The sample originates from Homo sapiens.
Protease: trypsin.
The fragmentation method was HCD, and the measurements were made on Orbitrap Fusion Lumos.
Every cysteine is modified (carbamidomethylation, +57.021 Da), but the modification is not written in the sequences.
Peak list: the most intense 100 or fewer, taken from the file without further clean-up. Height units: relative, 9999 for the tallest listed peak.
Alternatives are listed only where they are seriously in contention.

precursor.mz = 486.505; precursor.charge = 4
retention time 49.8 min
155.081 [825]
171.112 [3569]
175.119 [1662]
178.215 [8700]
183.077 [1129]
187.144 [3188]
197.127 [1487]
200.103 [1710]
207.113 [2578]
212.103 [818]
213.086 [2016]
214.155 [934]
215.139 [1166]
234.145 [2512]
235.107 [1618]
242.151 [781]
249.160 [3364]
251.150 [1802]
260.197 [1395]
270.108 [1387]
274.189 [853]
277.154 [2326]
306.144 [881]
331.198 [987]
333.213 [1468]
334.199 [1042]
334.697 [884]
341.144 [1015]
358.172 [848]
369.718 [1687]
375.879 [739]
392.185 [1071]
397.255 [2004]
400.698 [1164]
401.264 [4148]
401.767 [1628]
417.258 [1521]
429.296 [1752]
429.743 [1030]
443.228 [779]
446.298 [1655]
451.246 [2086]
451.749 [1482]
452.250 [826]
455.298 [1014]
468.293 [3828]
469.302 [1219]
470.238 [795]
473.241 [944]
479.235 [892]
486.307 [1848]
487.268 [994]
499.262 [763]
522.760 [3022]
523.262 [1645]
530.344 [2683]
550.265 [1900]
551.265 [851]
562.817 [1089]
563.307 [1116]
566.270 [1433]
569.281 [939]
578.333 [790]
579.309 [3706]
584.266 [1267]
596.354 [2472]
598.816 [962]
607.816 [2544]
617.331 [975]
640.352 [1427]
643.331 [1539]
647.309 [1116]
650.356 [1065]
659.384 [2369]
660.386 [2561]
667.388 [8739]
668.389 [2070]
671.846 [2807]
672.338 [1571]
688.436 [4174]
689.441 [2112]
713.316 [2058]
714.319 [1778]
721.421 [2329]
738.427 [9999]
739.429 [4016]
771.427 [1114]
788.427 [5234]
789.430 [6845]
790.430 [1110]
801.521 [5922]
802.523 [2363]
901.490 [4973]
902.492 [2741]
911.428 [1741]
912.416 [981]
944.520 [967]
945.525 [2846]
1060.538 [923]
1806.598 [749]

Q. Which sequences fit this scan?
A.
#1 QETK[GG]EAQLYAAQAHLK (98%)

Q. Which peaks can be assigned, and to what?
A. [(738.427, "y7"), (667.388, "y6"), (901.490, "y8"), (739.429, "y7+i"), (468.293, "y4"), (902.492, "y8+i"), (596.354, "y5"), (451.246, "y8^2"), (668.389, "y6+i"), (713.316, "b5-NH3"), (397.255, "y3"), (714.319, "b5-NH3+i"), (911.428, "b7-H2O"), (369.718, "y7^2"), (451.749, "y8^2+i"), (260.197, "y2"), (584.266, "b4-NH3"), (563.307, "y10-NH3^2"), (392.185, "b6-H2O^2"), (650.356, "y6-NH3"), (334.199, "y6^2"), (341.144, "b3-H2O"), (912.416, "b7-NH3"), (334.697, "y6^2+i"), (306.144, "internal-YAA"), (452.250, "y8^2+2i"), (443.228, "internal-K[GG]EA")]

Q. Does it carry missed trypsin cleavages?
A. Zero missed sites.

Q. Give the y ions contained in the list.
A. y2, y3, y4, y5, y6, y7 and y8.